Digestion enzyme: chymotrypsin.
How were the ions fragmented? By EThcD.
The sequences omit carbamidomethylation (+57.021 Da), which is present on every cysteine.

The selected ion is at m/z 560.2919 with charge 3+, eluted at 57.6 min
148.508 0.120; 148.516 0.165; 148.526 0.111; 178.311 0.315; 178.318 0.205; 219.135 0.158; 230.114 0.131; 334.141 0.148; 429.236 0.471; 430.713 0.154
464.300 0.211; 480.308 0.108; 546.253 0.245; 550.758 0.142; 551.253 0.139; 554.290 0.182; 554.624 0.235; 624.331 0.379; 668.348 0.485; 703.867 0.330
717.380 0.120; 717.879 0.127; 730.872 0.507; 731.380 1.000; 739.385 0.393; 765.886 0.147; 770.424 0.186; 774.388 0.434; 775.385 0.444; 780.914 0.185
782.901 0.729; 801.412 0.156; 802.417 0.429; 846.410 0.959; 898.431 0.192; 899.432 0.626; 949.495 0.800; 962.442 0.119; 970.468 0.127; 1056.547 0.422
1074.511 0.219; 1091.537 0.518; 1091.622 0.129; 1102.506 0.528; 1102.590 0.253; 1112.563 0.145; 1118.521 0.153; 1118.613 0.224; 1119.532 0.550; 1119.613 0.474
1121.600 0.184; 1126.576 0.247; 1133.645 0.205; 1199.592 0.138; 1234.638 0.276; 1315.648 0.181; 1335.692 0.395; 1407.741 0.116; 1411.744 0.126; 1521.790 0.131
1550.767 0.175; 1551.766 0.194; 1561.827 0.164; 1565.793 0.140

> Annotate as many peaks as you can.
y2 (219.14), z7 (731.38), z8 (846.41), z10 (1056.55), z12 (1315.65), z14²⁺ (775.39), b13²⁺ (730.87), b14²⁺ (774.39), c4 (464.30), c5 (624.33), c8 (949.50), c10 (1234.64), c11 (1335.69), c11²⁺ (668.35), c12²⁺ (703.87), c13²⁺ (739.39), c14²⁺ (782.90), z14+H (1550.77), b10-H2O (1199.59), prec-H2O³⁺ (554.29), internal AAS (230.11), prec-H2O³⁺+i (554.62), z14+H+i (1551.77)

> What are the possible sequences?
IHPVCLPDRETAASL
Confidence: 99%

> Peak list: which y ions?
y2.

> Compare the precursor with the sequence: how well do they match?
The theoretical value, m/z 560.2909, yields a relative error of +1.8 ppm.

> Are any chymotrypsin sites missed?
None were missed.

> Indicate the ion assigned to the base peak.
The peak at m/z 731.380 is the ion z7, which here means the last 7 residues (RETAASL), charge 1+.